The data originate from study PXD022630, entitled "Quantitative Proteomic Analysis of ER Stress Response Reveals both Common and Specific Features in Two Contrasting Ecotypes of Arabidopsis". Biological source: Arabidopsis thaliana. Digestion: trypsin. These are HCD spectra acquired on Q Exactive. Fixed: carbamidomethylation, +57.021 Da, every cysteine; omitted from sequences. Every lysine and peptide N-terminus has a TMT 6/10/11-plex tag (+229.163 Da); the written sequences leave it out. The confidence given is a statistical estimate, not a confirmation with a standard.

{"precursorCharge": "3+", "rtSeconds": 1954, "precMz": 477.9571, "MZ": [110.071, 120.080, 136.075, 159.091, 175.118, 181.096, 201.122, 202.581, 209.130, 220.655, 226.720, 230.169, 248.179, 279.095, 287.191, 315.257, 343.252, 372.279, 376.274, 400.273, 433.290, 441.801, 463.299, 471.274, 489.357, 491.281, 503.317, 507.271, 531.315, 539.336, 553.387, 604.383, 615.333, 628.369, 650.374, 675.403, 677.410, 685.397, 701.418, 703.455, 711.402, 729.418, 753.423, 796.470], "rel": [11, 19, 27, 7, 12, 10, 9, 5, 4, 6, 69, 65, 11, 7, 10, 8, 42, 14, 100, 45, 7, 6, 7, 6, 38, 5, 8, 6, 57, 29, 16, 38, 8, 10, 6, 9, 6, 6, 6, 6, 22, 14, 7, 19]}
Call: GIMPTVDLK
How sure: 99%
Formula: C59[13C]8H116N12[15N]2O17S
Calculated mass: 1430.8573 Da
Share of listed intensity explained: 54%
Cleavages seen: 8 of 8
Precursor neutral mass: 1430.849 Da
Fragment ions: int(TV) 201.122, cleaved tag 230.169, b1 287.191, a2 372.279, y1 376.274, b2 400.273, y2 489.357, a3 503.317, b3 531.315, y3 604.383, b4 628.369, a5 701.418, y4 703.455, b5-H2O 711.402, b5 729.418